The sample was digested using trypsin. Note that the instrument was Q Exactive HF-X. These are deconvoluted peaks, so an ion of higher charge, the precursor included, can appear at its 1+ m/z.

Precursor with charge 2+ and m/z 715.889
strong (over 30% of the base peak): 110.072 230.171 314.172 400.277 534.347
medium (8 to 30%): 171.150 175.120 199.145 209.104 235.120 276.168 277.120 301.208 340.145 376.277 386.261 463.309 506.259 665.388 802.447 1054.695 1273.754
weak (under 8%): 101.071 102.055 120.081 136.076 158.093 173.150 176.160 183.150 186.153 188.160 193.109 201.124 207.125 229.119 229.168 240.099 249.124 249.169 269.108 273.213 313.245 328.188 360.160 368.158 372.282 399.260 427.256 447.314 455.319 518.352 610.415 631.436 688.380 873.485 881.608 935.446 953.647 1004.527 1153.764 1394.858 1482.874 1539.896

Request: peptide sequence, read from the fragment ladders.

A precursor at m/z 715.889 with charge 2+ means a neutral mass of 1429.763 Da.

y-ion ladder, read starting at the C-terminus, from H2O plus a proton (19.018):
y1 376.277: +357.259 = K(+229.16)
y2 463.309: +87.032 = S
y3 534.347: +71.038 = A
y4 665.388: +131.041 = M
y5 802.447: +137.059 = H
y6 873.485: +71.038 = A
y7 1004.527: +131.042 = M
Taking the last y ion from MH+ leaves 426.24 = a gap of unknown composition

Reading from the N-terminal end, the b series starts at a proton (1.007):
b2 199.145: +198.138 = maybe V + V
b3 314.172: +115.027 = D
b4 427.256: +113.084 = L/I

So far the sequence reads <gap 198.138>DLMAHMASK(+229.16), with masses in place of the unread parts. Leu and Ile weigh the same, so both are written L.

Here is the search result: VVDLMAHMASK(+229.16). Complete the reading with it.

VV weighs 198.137, for the gap of 198.138.
Peptide mass: 1429.762 Da (calculated).

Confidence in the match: very high, 99%
Fragment ions:
m/z 110.072: immonium H
m/z 171.150: a2
m/z 199.145: b2
m/z 230.171: cleaved tag
m/z 314.172: b3
m/z 328.188: int(VDL)
m/z 340.145: int(MAH)
m/z 360.160: int(DLM)
m/z 376.277: y1
m/z 399.260: a4
m/z 427.256: b4
m/z 463.309: y2
m/z 534.347: y3
m/z 665.388: y4
m/z 802.447: y5
m/z 873.485: y6
m/z 1004.527: y7